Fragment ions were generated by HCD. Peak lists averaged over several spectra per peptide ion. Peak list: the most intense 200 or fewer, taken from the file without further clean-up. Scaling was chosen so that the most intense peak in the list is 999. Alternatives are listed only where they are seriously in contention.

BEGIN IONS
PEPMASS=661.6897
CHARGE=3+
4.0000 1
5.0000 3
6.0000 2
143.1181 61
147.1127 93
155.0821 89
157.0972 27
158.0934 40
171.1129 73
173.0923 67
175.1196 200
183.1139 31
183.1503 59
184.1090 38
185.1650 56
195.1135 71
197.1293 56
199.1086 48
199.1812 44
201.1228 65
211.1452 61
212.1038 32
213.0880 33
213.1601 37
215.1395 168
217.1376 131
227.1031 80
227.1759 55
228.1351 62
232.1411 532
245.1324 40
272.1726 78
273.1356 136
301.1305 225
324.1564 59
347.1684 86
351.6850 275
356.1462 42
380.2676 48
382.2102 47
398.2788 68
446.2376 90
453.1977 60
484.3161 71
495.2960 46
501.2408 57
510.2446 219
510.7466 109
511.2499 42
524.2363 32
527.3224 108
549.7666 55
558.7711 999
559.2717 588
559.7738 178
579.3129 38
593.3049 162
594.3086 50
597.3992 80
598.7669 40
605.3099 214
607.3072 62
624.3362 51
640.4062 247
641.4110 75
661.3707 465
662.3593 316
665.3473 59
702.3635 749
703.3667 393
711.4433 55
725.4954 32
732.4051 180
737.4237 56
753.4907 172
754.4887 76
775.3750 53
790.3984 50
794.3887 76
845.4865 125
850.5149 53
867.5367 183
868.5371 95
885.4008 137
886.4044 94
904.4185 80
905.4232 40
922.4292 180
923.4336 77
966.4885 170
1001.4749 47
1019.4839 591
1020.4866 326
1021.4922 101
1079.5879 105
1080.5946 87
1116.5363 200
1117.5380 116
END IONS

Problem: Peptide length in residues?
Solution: The peptide is 18 residues long.

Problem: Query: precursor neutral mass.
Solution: Result 1982.047 Da; calc: (m/z − 1.00728) × 3.

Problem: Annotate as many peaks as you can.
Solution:
175.1196: y1 +R
232.1411: y2 +G
347.1684: y3 +D
446.2376: y4 +V
593.3049: y5 +F
922.4292: y8 +EEA
1019.4839: y9 +P
510.2446: y9^2+
1116.5363: y10 +P
558.7711: y10^2+
157.0972: b2 +GV
398.2788: b4 +KL
527.3224: b5 +E
640.4062: b6 +L
753.4907: b7 +I
867.5367: b8 +N
158.0934: y1-NH3
775.3750: y7-H2O
904.4185: y8-H2O
1001.4749: y9-H2O
501.2408: y9-H2O^2+
549.7666: y10-H2O^2+
380.2676: b4-H2O
725.4954: a7
184.1090: int NP-CO
195.1135: int PP
199.1086: int PE-CO
199.1812: int LI-CO
212.1038: int NP
227.1031: int PE
227.1759: int LI
228.1351: int IN
324.1564: int PPE
356.1462: int PEE
453.1977: int PPEE
484.3161: int KLEL
524.2363: int PPEEA
510.7466: y9^2+ M+1
511.2499: y9^2+ M+2
559.2717: y10^2+ M+1
559.7738: y10^2+ M+2
594.3086: y5 M+1
641.4110: b6 M+1
754.4887: b7 M+1
868.5371: b8 M+1
905.4232: y8-H2O M+1
923.4336: y8 M+1
1020.4866: y9 M+1
1021.4922: y9 M+2
1117.5380: y10 M+1

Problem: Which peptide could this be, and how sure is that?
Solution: GVKLELINPPEEAFVDGR, 0.99

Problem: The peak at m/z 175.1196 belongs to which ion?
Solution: m/z 175.1196 is identified as y1, representing the last residue (R), charge 1+.